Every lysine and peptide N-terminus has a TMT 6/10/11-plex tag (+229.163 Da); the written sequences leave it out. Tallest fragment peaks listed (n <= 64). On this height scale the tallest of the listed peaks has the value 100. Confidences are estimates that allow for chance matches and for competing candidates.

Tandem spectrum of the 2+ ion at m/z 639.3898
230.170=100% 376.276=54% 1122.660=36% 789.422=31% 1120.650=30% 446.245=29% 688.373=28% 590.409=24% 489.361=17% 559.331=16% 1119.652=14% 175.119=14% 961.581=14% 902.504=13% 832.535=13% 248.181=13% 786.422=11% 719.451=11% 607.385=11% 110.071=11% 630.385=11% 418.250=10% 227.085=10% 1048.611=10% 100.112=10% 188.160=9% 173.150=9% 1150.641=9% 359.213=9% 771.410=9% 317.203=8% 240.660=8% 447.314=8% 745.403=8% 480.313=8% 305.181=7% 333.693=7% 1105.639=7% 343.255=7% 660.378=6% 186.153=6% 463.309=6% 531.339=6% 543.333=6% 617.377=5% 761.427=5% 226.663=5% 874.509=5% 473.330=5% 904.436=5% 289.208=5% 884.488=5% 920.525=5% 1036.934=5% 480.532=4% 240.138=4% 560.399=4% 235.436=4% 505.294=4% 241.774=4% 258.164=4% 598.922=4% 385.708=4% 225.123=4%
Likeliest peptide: SELETIK
Confidence in the match: 99%
PTMs: only the fixed ones; Molecular formula: C51[13C]8H102N10[15N]2O18; Monoisotopic mass: 1276.7644 Da; Explained intensity: 54%; Bond coverage: 6 of 6; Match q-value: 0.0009; Organism: Canis lupus; Neutral mass: 1276.765 Da; Residues the ladder does not order: none
Fragment assignments:
230.170,whole tag
376.276,y(1)
789.422,b(5)
446.245,b(2)
688.373,b(4)
590.409,y(3)
489.361,y(2)
559.331,b(3)
961.581,y(6)
902.504,b(6)
832.535,y(5)
719.451,y(4)
630.385,parent-18^2+
418.250,a(2)
771.410,b(5)-18
317.203,b(1)
660.378,a(4)
531.339,a(3)
761.427,a(5)
874.509,a(6)
289.208,a(1)
884.488,b(6)-18

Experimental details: The sample was prepared from Canis lupus familiaris. The protease here was trypsin. Acquisition instrument: Orbitrap Fusion Lumos.